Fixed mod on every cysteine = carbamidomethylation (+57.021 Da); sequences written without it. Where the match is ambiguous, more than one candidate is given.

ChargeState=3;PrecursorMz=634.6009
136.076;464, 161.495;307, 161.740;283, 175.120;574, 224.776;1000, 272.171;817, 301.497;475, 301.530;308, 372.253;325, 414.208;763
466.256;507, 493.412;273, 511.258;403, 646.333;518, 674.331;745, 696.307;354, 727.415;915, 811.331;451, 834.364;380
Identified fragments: 175.120 -> y1 +R; 272.171 -> y2 +P; 466.256 -> y4 +GH; 696.307 -> y6 +DD; 811.331 -> y7 +D; 414.208 -> b4; 511.258 -> b5 +P; 674.331 -> b6 +Y; 834.364 -> b7 +C; 646.333 -> a6; 136.076 -> immonium Y
Putative IDs:
1) RAGEPYCQEDDDGHPR | 99%
Monoisotopic mass: 1900.7758 Da | Error: +2.6 ppm | Share of listed intensity explained: 61% | Bonds covered: 9 of 15 | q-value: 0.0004 | Measured neutral mass: 1900.781 Da | Residues the ladder does not order: R1-E4, Q8-E9, G13-H14

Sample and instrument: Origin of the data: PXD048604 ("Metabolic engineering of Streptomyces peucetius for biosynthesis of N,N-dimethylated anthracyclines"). The sample was sourced from Streptomyces peucetius subsp. caesius. Digestion: trypsin. The fragmentation method was HCD, and the measurements were made on Q Exactive HF.